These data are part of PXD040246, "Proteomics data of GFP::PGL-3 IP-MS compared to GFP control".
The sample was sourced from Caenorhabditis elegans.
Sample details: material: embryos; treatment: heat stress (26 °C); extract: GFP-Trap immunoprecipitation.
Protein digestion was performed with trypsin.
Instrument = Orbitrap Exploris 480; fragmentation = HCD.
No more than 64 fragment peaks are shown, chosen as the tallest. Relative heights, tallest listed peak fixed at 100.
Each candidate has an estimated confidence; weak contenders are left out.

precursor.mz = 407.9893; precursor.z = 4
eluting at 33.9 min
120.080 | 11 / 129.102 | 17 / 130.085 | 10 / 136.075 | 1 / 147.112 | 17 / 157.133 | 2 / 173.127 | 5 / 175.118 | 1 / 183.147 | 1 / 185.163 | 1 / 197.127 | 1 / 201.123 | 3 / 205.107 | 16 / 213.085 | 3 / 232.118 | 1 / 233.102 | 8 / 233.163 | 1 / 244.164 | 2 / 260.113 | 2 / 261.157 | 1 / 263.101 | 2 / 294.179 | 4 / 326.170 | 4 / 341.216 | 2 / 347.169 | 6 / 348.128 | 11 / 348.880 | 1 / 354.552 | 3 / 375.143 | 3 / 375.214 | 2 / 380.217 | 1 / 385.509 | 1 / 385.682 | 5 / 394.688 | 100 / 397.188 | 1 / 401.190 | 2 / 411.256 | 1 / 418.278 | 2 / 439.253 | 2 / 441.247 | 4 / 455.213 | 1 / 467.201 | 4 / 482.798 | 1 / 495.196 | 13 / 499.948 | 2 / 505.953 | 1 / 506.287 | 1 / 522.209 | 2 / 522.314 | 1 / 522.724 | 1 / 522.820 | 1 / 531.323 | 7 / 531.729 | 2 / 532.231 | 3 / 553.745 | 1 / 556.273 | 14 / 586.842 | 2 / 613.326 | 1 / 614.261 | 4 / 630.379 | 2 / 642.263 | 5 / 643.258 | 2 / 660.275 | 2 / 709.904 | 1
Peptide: LPDLEPELRPKPPK
Conf.: 99%
Error: -1.0 ppm | Intensity explained: 23% | Backbone bonds with an ion: 10 of 13 | Organism: Caenorhabditis elegans | Residues whose order the peaks leave open: L8-K11
Interpreted peaks: 129.102 (y1-H2O+) | 130.085 (y1-NH3+) | 147.112 (y1+) | 183.147 (a2+) | 244.164 (y2+) | 326.170 (b3+) | 341.216 (y3+) | 354.552 (y9+++) | 411.256 (a4+) | 418.278 (y7++) | 439.253 (b4+) | 482.798 (y8++) | 505.953 (y13+++) | 506.287 (y13+++ isotope) | 522.314 (y9-H2O++) | 522.820 (y9-H2O++ isotope) | 531.323 (y9++) | 586.842 (y10-H2O++) | 709.904 (y12++)